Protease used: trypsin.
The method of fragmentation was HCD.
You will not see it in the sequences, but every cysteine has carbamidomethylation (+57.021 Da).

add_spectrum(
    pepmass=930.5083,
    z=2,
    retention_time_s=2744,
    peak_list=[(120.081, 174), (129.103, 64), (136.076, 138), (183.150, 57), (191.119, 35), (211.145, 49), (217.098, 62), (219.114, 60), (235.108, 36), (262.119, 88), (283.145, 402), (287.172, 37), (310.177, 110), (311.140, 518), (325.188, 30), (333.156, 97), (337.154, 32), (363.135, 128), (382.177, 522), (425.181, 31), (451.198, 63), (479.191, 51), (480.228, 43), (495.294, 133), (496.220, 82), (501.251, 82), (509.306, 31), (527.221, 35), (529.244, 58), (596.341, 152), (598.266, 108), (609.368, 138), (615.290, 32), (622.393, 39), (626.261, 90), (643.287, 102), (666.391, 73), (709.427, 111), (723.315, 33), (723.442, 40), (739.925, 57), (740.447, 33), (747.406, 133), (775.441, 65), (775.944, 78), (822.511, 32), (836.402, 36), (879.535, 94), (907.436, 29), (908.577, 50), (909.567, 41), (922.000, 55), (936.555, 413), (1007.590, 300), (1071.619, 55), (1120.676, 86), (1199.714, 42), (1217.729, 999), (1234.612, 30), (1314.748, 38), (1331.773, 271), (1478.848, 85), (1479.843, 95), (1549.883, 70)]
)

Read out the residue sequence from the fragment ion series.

Precursor at m/z 930.5083 and 2+, hence neutral mass 1859.002 Da.

Stepping through the y ions from the C-terminus, beginning from water plus a proton (19.018):
y2 310.177: +291.159 = a gap that may be K + Y (this step gives no order)
y4 495.294: +185.117 = a gap that may be G + K (this step gives no order)
y5 596.341: +101.047 = T
y6 709.427: +113.086 = L/I
y7 822.511: +113.084 = L/I
y8 879.535: +57.024 = G
y9 936.555: +57.020 = G
y10 1007.590: +71.035 = A
y11 1120.676: +113.086 = L/I
y12 1217.729: +97.053 = P
y13 1331.773: +114.044 = N
y14 1478.848: +147.075 = F
y15 1549.883: +71.035 = A
The gap from the last y ion to the whole peptide (MH+) is 310.13, which corresponds to a gap that may be F + Y (this step gives no order)

Series: b; read from: N-terminus; start: a proton (1.007):
b2 311.140: +310.133 = a gap that may be F + Y (this step gives no order)
b3 382.177: +71.037 = A
b4 529.244: +147.067 = F
b5 643.287: +114.043 = N

These steps get as far as <gap 310.133>AFNPLAGGLLT<gap 185.117><gap 291.159>, leaving the gaps open. L stands for leucine or isoleucine, which have the same mass.

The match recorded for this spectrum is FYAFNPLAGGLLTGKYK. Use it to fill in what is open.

310.133 Da is FY, whose residues add up to 310.132.
185.117 Da is GK, whose residues add up to 185.116.
291.159 Da is YK, whose residues add up to 291.158.
Peptide mass: 1858.998 Da (calculated).

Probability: 99%
Fragment assignments: 1217.729 y12+ | 382.177 b3+ | 311.140 b2+ | 936.555 y9+ | 283.145 a2+ | 1007.590 y10+ | 1331.773 y13+ | 120.081 Imm-F | 596.341 y5+ | 136.076 Imm-Y | 609.368 y12++ | 495.294 y4+ | 709.427 y6+ | 310.177 y2+ | 643.287 b5+ | 333.156 AFN internal | 1479.843 y14+ iso1 | 879.535 y8+ | 626.261 b5-NH3+ | 262.119 FN internal | 1120.676 y11+ | 1478.848 y14+ | 496.220 YAFN internal | 501.251 a4+ | 775.944 y15++ iso1 | 666.391 y13++ | 1549.883 y15+ | 775.441 y15++ | 129.103 y1-H2O+ | 219.114 AF internal | 529.244 b4+ | 739.925 y14++ | 183.150 PL-CO internal | 922.000 prec-NH3++ | 211.145 PL internal | 1199.714 y12-H2O+ | 1314.748 y13-NH3+ | 287.172 TGK internal | 836.402 b7-NH3+ | 235.108 YA internal | 191.119 AF-CO internal | 723.315 b6-NH3+ | 822.511 y7+ | 615.290 a5+ | 509.306 PLAGGL internal | 325.188 NPL internal | 907.436 b8-NH3+